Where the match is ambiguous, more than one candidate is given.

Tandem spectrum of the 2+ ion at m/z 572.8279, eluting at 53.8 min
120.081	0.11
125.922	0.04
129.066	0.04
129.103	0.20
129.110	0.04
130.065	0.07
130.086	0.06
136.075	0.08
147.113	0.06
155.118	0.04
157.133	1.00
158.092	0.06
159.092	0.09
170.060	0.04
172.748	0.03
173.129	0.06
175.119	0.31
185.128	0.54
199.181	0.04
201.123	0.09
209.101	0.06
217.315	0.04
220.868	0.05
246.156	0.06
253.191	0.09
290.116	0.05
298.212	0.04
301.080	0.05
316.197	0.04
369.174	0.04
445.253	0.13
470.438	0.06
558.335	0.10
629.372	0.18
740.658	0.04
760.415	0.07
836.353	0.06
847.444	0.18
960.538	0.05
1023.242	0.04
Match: ALLSMAIQAAR, high
Molecular formula: C49H89N15O14S
Theoretical neutral mass: 1143.6434 Da
Error: -1.9 ppm
Intensity explained: 66%
Precursor neutral mass: 1143.641 Da
Order taken from the database: A1-L2, Q8-A9
What each peak is:
y1: 175.119
y2: 246.156
y4: 445.253
y5: 558.335
y6: 629.372
y7: 760.415
y8: 847.444
y9: 960.538
b2: 185.128
b3: 298.212
y1-NH3: 158.092
a2: 157.133
LS-CO internal: 173.129
LS internal: 201.123
SMA internal: 290.116

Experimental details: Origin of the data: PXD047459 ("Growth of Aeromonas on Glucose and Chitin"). Organisms in this study: Aeromonas bestiarum and Aeromonas rivuli. Two Aeromonas strains found in drinking water distribution systems were grown in biological triplicate shake flasks on M9 minimal medium with either glucose or amorphous chitin as the sole carbon (and, for chitin, nitrogen) source. Cell pellets and culture supernatants (secretome) were harvested at the growth plateau and analysed by label-free quantitative shotgun proteomics. The aim was to find the enzymes, transporters and pathways used to degrade and use chitin. Experimental condition: strain: DSM 13956; material: culture supernatant (secretome); medium: M9 minimal medium with amorphous chitin 0.5 g/L. Digestion protease: trypsin. Recorded with HCD fragmentation (instrument: Q Exactive HF).